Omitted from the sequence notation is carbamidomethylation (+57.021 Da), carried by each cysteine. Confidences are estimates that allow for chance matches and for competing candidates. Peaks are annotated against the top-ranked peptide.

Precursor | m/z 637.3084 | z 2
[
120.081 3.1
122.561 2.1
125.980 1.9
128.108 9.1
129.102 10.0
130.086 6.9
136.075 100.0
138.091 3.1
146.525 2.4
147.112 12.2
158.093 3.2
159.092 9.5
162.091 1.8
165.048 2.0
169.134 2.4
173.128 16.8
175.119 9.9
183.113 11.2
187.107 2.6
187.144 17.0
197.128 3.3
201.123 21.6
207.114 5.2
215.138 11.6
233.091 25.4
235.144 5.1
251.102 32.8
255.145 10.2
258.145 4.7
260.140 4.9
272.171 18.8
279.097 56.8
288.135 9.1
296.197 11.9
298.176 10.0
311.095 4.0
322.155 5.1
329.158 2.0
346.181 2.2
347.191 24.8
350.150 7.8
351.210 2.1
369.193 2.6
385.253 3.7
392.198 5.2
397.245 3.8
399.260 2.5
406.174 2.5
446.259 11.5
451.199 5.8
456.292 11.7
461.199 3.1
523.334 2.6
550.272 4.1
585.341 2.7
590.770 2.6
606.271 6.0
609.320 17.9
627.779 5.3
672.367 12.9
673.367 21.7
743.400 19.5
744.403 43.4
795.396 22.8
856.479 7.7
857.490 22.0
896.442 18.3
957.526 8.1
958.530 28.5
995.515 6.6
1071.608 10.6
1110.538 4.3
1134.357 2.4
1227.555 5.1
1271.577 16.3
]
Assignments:
* 147.112 = y1
* 347.191 = y3
* 446.259 = y4
* 609.320 = y5
* 795.396 = y6
* 896.442 = y7
* 995.515 = y8
* 1110.538 = y9
* 279.097 = b2
* 129.102 = y1-H2O
* 130.086 = y1-NH3
* 258.145 = y2-H2O
* 461.199 = b4-H2O
* 251.102 = a2
* 451.199 = int TWY
* 136.075 = immonium Y
* 159.092 = immonium W
Call: YDVTWYVAEK (confidence 0.99)
Molecular formula: C61H84N12O18
Monoisotopic mass: 1272.6027 Da
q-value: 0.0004
Precursor neutral mass: 1272.602 Da

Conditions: Proteins were digested with trypsin. The instrument was Q Exactive. Fragment m/z values are singly charged equivalents where a charge could be assigned, and as recorded otherwise.